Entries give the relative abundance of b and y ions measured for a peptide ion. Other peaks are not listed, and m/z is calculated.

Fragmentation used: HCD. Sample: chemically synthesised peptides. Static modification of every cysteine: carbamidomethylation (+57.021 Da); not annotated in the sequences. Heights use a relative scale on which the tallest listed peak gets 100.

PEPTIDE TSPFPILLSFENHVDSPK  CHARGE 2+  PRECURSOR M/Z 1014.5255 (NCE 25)
  Masse 920.486, Int. 100 y16++
  Masse 798.425, Int. 91 y14++
  Masse 1159.538, Int. 45 y10
  Masse 1595.843, Int. 36 y14
  Masse 1272.622, Int. 35 y11
  Masse 1385.706, Int. 19 y12
  Masse 433.208, Int. 14 b4
  Masse 1072.506, Int. 13 y9
  Masse 331.198, Int. 10 y3
  Masse 925.437, Int. 10 y8
  Masse 244.166, Int. 9 y2
  Masse 756.429, Int. 7 b7
  Masse 869.513, Int. 7 b8
  Masse 796.395, Int. 6 y7
  Masse 964.002, Int. 6 y17++
  Masse 446.225, Int. 5 y4
  Masse 643.345, Int. 5 b6
  Masse 682.352, Int. 4 y6
  Masse 693.357, Int. 4 y12++
  Masse 871.959, Int. 4 y15++
  Masse 1498.790, Int. 4 y13
  Masse 1742.911, Int. 4 y15
  Masse 286.140, Int. 3 b3
  Masse 530.261, Int. 3 b5
  Masse 545.293, Int. 3 y5
  Masse 1697.853, Int. 3 b15
  Masse 189.087, Int. 2 b2
  Masse 956.545, Int. 2 b9
  Masse 1582.826, Int. 2 b14
  Masse 1784.885, Int. 2 b16
  Masse 1839.964, Int. 1 y16

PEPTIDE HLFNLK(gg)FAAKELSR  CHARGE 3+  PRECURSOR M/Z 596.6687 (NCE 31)
  Masse 769.428, Int. 100 y12++
  Masse 251.150, Int. 55 b2
  Masse 825.970, Int. 40 y13++
  Masse 921.515, Int. 35 y8
  Masse 774.447, Int. 34 y7
  Masse 703.410, Int. 32 y6
  Masse 504.278, Int. 22 y4
  Masse 632.373, Int. 20 y5
  Masse 695.894, Int. 19 y11++
  Masse 625.346, Int. 18 b5
  Masse 461.261, Int. 13 y8++
  Masse 582.330, Int. 12 y9++
  Masse 375.235, Int. 11 y3
  Masse 638.872, Int. 11 y10++
  Masse 512.262, Int. 8 b4
  Masse 543.298, Int. 8 b8++
  Masse 1163.653, Int. 8 y9
  Masse 175.119, Int. 7 y1
  Masse 262.151, Int. 7 y2
  Masse 387.727, Int. 6 y7++
  Masse 867.484, Int. 6 b6
  Masse 352.208, Int. 5 y6++
  Masse 398.219, Int. 5 b3
  Masse 434.245, Int. 4 b6++
  Masse 316.690, Int. 3 y5++
  Masse 507.780, Int. 3 b7++
  Masse 578.817, Int. 3 b9++
  Masse 707.385, Int. 3 b11++

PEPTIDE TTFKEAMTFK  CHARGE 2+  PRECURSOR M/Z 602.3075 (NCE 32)
  Masse 726.349, Int. 100 y6
  Masse 147.113, Int. 81 y1
  Masse 854.444, Int. 73 y7
  Masse 1001.512, Int. 72 y8
  Masse 501.260, Int. 68 y8++
  Masse 203.103, Int. 54 b2
  Masse 294.181, Int. 48 y2
  Masse 597.307, Int. 39 y5
  Masse 551.784, Int. 38 y9++
  Masse 395.229, Int. 24 y3
  Masse 427.726, Int. 22 y7++
  Masse 526.269, Int. 14 y4
  Masse 607.309, Int. 14 b5
  Masse 678.346, Int. 13 b6
  Masse 809.386, Int. 12 b7
  Masse 910.434, Int. 10 b8
  Masse 1057.502, Int. 6 b9
  Masse 478.266, Int. 3 b4
  Masse 1102.560, Int. 3 y9

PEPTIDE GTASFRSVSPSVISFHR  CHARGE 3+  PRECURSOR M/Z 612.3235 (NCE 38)
  Masse 546.278, Int. 100 y4
  Masse 659.362, Int. 84 y5
  Masse 175.119, Int. 45 y1
  Masse 893.448, Int. 33 b9
  Masse 845.463, Int. 32 y7
  Masse 838.947, Int. 26 y15++
  Masse 758.431, Int. 25 y6
  Masse 942.516, Int. 25 y8
  Masse 803.428, Int. 18 y14++
  Masse 1077.532, Int. 18 b11
  Masse 459.246, Int. 17 y3
  Masse 312.178, Int. 14 y2
  Masse 159.076, Int. 13 b2
  Masse 806.416, Int. 13 b8
  Masse 620.315, Int. 10 b6
  Masse 707.347, Int. 10 b7
  Masse 1029.548, Int. 10 y9
  Masse 1176.601, Int. 9 b12
  Masse 273.643, Int. 4 y4++
  Masse 330.185, Int. 4 y5++
  Masse 471.761, Int. 4 y8++
  Masse 759.912, Int. 4 y13++
  Masse 1128.616, Int. 2 y10
  Masse 1215.648, Int. 2 y11
  Masse 317.146, Int. 1 b4
  Masse 686.378, Int. 1 y12++

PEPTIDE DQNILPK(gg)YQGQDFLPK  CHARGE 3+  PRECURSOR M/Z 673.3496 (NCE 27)
  Masse 717.872, Int. 100 y11++
  Masse 774.414, Int. 41 y12++
  Masse 244.093, Int. 25 b2
  Masse 244.166, Int. 22 y2
  Masse 358.136, Int. 20 b3
  Masse 471.220, Int. 14 b4
  Masse 804.425, Int. 13 y7
  Masse 1095.547, Int. 8 y9
  Masse 1434.738, Int. 8 y11
  Masse 932.484, Int. 6 y8
  Masse 887.978, Int. 5 y14++
  Masse 584.304, Int. 4 b5
  Masse 669.346, Int. 4 y10++
  Masse 504.318, Int. 3 y4
  Masse 619.345, Int. 3 y5
  Masse 147.113, Int. 2 y1
  Masse 357.250, Int. 2 y3
  Masse 747.404, Int. 2 y6
  Masse 830.956, Int. 2 y13++
  Masse 1337.685, Int. 1 y10

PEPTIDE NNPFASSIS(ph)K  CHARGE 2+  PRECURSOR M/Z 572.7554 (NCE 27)
  Masse 916.418, Int. 100 y8
  Masse 229.093, Int. 70 b2
  Masse 458.712, Int. 32 y8++
  Masse 601.259, Int. 20 y5
  Masse 147.113, Int. 19 y1
  Masse 672.296, Int. 17 y6
  Masse 473.214, Int. 7 b4
  Masse 326.146, Int. 6 b3
  Masse 514.227, Int. 5 y4
  Masse 314.111, Int. 4 y2

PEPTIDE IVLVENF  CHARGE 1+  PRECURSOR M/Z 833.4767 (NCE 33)
  Masse 213.160, Int. 100 b2
  Masse 326.244, Int. 80 b3
  Masse 280.129, Int. 18 y2
  Masse 425.312, Int. 11 b4
  Masse 166.086, Int. 8 y1
  Masse 409.172, Int. 5 y3
  Masse 508.240, Int. 3 y4
  Masse 554.355, Int. 3 b5
  Masse 621.324, Int. 2 y5
  Masse 668.398, Int. 1 b6

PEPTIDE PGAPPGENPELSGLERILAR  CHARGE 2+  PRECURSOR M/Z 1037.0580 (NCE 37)
  Masse 924.502, Int. 100 y17++
  Masse 226.119, Int. 66 b3
  Masse 175.119, Int. 65 y1
  Masse 155.081, Int. 42 b2
  Masse 875.976, Int. 42 y16++
  Masse 323.171, Int. 38 b4
  Masse 734.418, Int. 29 y13++
  Masse 677.396, Int. 20 y12++
  Masse 1353.785, Int. 20 y12
  Masse 472.324, Int. 19 y4
  Masse 606.288, Int. 19 b7
  Masse 720.331, Int. 14 b8
  Masse 960.021, Int. 14 y18++
  Masse 1127.690, Int. 14 y10
  Masse 628.425, Int. 13 y5
  Masse 988.532, Int. 11 y19++
  Masse 564.348, Int. 10 y10++
  Masse 246.156, Int. 9 y2
  Masse 359.240, Int. 8 y3
  Masse 827.450, Int. 8 y15++
  Masse 1014.605, Int. 8 y9
  Masse 1750.945, Int. 8 y16
  Masse 927.573, Int. 6 y8
  Masse 1467.828, Int. 5 y13

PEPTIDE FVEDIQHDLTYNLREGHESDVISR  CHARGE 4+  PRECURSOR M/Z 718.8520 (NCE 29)
  Masse 876.088, Int. 100 y22+++
  Masse 247.144, Int. 26 b2
  Masse 714.351, Int. 26 y18+++
  Masse 909.111, Int. 20 y23+++
  Masse 833.074, Int. 17 y21+++
  Masse 871.086, Int. 17 b22+++
  Masse 676.362, Int. 16 y6
  Masse 1071.022, Int. 16 y18++
  Masse 1002.493, Int. 14 y17++
  Masse 837.913, Int. 11 y14++
  Masse 888.437, Int. 11 y15++
  Masse 944.979, Int. 11 y16++
  Masse 794.731, Int. 10 y20+++
  Masse 474.303, Int. 9 y4
  Masse 756.382, Int. 7 y13++
  Masse 589.330, Int. 6 y5
  Masse 805.405, Int. 6 y7
  Masse 175.119, Int. 4 y1
  Masse 375.235, Int. 4 y3
  Masse 491.214, Int. 4 b4
  Masse 699.360, Int. 4 y12++
  Masse 733.015, Int. 4 b18+++
  Masse 757.037, Int. 4 y19+++
  Masse 262.151, Int. 3 y2
  Masse 376.187, Int. 3 b3
  Masse 604.298, Int. 3 b5
  Masse 642.818, Int. 3 y11++
  Masse 800.368, Int. 3 b20+++
  Masse 937.458, Int. 3 b15++
  Masse 1034.498, Int. 3 b17++
  Masse 1135.051, Int. 3 y19++
  Masse 492.725, Int. 1 b8++
  Masse 500.246, Int. 1 y9++
  Masse 625.307, Int. 1 b15+++
  Masse 690.001, Int. 1 b17+++

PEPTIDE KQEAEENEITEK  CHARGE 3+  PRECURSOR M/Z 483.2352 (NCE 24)
  Masse 377.203, Int. 100 y3
  Masse 490.287, Int. 53 y4
  Masse 457.241, Int. 46 b4
  Masse 586.283, Int. 38 b5
  Masse 733.373, Int. 26 y6
  Masse 147.113, Int. 23 y1
  Masse 619.330, Int. 21 y5
  Masse 386.203, Int. 20 b3
  Masse 276.155, Int. 19 y2
  Masse 715.326, Int. 18 b6
  Masse 829.369, Int. 10 b7
  Masse 496.233, Int. 8 y8++
  Masse 958.411, Int. 8 b8
  Masse 293.645, Int. 7 b5++
  Masse 479.709, Int. 7 b8++
  Masse 862.415, Int. 7 y7
  Masse 367.190, Int. 6 y6++
  Masse 257.161, Int. 4 b2

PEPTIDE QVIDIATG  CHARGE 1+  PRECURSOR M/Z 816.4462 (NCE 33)
  Masse 456.245, Int. 100 b4
  Masse 228.134, Int. 77 b2
  Masse 341.218, Int. 29 b3
  Masse 569.329, Int. 21 b5
  Masse 640.366, Int. 9 b6
  Masse 177.087, Int. 7 y2
  Masse 248.124, Int. 4 y3

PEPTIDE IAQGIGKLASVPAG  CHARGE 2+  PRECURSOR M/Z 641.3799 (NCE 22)
  Masse 244.129, Int. 100 y3
  Masse 1038.631, Int. 48 b11
  Masse 799.467, Int. 7 y9
  Masse 549.319, Int. 6 y12++
  Masse 483.293, Int. 5 b5
  Masse 969.573, Int. 5 y11
  Masse 313.187, Int. 4 b3
  Masse 370.208, Int. 4 b4
  Masse 540.314, Int. 4 b6
  Masse 852.530, Int. 4 b9
  Masse 343.198, Int. 3 y4
  Masse 939.562, Int. 3 b10
  Masse 185.128, Int. 2 b2
  Masse 519.819, Int. 2 b11++
  Masse 568.345, Int. 2 b12++
  Masse 603.864, Int. 2 b13++
  Masse 430.230, Int. 1 y5
  Masse 470.285, Int. 1 b10++
  Masse 912.551, Int. 1 y10